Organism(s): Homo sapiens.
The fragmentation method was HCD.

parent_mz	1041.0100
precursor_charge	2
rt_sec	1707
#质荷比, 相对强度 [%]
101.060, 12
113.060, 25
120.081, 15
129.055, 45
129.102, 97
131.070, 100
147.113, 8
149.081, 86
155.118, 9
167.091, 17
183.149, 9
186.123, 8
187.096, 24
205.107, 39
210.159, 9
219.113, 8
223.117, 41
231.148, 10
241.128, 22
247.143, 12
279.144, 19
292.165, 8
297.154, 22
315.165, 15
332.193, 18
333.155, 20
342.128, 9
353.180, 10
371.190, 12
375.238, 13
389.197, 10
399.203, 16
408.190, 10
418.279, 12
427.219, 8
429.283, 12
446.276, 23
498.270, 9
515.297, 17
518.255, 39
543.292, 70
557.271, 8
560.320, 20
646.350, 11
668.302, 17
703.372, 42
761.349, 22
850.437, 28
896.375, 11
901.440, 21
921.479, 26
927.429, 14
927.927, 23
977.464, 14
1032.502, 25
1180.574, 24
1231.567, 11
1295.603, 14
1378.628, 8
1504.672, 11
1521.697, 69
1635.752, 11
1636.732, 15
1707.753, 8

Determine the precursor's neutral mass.
Result 2080.005 Da; calc: (m/z − 1.00728) × 2.

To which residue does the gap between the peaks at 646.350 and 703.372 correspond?
Gap 57.022: glycine (G), residue mass 57.021.

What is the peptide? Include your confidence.
KVFANPEDC(+57.02)VAFGKGENAK - very strong, 99%

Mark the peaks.
147.11: y1 +K | 332.19: y3 +NA | 518.26: y5 +GE | 646.35: y6 +K | 703.37: y7 +G | 850.44: y8 +F | 921.48: y9 +A | 1180.57: y11 +C(+57.02)V | 1295.60: y12 +D | 1521.70: y14 +PE | 761.35: y14++ | 1635.75: y15 +N | 927.43: y17++ +FA | 375.24: b3 +KVF | 446.28: b4 +A | 560.32: b5 +N | 901.44: b8 +PED | 1231.57: b11 +C(+57.02)VA | 129.10: y1-H2O | 315.17: y3-NH3 | 1504.67: y14-NH3 | 210.16: b2-H2O | 543.29: b5-NH3 | 418.28: a4 | 1032.50: parent-NH3++ | 333.16: internal FAN | 342.13: internal PED | 120.08: immonium F | 927.93: y17++ iso1

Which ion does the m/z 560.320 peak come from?
The m/z 560.320 peak is b5, meaning the first 5 residues (KVFAN), charge 1+.

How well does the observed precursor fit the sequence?
Taking 1041.0097 as the calculated m/z, the error equals +0.3 ppm.

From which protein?
Microsomal glutathione S-transferase 1 (MGST1, P10620), residues 42 to 60.